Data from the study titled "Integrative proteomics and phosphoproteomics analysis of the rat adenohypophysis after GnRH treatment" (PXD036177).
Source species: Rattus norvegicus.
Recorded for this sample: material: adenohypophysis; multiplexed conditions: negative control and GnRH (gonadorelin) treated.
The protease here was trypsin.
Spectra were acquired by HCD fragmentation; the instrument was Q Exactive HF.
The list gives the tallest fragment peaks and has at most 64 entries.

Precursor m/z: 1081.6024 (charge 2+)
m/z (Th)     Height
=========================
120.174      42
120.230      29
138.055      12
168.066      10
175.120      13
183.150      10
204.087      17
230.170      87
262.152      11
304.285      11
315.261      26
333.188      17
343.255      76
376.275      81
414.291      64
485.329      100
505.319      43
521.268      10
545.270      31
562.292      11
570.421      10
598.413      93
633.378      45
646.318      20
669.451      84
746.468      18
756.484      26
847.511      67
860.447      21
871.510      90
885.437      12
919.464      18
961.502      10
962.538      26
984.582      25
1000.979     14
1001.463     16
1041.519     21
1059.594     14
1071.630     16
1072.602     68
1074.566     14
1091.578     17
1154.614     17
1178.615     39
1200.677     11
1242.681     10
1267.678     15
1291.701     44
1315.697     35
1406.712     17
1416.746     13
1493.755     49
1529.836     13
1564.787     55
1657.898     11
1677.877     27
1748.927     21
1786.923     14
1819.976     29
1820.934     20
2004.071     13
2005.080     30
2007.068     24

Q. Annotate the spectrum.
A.
376.275,y1 +K(+229.16)
505.319,y2 +E
633.378,y3 +Q
746.468,y4 +L
847.511,y5 +T
962.538,y6 +D
1091.578,y7 +E
1178.615,y8 +S
1291.701,y9 +L
1406.712,y10 +D
1493.755,y11 +S
1564.787,y12 +A
1677.877,y13 +L
1748.927,y14 +A
343.255,b1 +(+229.16)-L
414.291,b2 +A
485.329,b3 +A
598.413,b4 +L
669.451,b5 +A
756.484,b6 +S
871.510,b7 +D
1071.630,b9 +LS
1200.677,b10 +E
1315.697,b11 +D
1416.746,b12 +T
1529.836,b13 +L
1657.898,b14 +Q
1786.923,b15 +E
1074.566,y7-NH3
315.261,a1
570.421,a4
1072.602,precursor-H2O^2
230.170,cleaved tag

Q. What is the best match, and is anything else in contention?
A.
- (+229.16)-LAALASDLSEDTLQEK(+229.16)	0.99

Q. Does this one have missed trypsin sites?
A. Count: 0.